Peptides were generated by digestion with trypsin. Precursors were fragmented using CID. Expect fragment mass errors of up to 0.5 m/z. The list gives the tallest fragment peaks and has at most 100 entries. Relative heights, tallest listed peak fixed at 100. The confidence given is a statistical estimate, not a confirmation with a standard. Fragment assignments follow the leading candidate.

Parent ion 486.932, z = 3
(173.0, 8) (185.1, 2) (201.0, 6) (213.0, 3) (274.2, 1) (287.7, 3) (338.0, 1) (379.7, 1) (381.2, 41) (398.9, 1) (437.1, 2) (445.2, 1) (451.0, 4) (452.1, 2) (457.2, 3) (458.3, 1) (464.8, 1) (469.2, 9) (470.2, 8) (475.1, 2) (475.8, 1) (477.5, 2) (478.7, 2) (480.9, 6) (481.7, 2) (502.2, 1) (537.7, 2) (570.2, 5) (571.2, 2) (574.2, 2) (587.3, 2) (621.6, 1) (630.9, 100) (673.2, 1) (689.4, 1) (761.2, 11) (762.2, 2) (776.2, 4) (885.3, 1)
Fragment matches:
m/z 287.7: y4++
m/z 776.2: y6
m/z 457.2: b4
m/z 570.2: b5
m/z 480.9: precursor-H2O+++
m/z 571.2: b5 M+1
Proposed peptide: RATQILSDHVYR (probable)
Modified residues: none | Formula: C63H103N21O19 | Calculated mass: 1457.7739 Da | Share of listed intensity explained: 9% | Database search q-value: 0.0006